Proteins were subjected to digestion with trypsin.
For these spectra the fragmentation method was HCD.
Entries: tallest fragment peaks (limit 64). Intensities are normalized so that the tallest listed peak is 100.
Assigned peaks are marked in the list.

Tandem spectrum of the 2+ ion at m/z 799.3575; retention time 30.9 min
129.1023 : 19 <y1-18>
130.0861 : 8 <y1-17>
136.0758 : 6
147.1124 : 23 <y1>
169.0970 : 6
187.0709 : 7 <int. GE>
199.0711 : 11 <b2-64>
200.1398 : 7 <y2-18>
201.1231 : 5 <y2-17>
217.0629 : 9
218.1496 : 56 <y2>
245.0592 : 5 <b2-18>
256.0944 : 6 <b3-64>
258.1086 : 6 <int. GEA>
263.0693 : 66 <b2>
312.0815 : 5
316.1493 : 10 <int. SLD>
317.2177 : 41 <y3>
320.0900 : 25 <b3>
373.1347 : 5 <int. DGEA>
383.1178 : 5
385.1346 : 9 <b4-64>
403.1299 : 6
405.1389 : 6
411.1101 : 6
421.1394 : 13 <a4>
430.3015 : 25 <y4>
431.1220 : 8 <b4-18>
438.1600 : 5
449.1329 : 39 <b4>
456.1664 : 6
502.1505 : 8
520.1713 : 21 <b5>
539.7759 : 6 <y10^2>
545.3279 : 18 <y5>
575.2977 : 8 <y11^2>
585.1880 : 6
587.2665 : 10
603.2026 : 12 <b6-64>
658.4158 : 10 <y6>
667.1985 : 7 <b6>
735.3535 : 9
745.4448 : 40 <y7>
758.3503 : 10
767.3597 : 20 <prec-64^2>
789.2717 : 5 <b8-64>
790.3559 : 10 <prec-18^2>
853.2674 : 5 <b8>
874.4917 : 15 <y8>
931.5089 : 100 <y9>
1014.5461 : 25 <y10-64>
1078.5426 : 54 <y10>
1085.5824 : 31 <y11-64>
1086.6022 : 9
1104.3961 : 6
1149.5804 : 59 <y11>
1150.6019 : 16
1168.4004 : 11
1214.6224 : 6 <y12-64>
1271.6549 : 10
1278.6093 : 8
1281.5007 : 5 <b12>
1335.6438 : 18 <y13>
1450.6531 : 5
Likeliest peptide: M[Oxidation]DGEAM[Oxidation]GESLDIVAK (confidence 0.99)
Modified residues: oxidation on M1 and oxidation on M6 | Chemical formula: C64H108N16O27S2 | Calculated monoisotopic mass: 1596.7011 Da | Precursor error: -0.4 ppm | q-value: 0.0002 | Observed mass: 1596.700 Da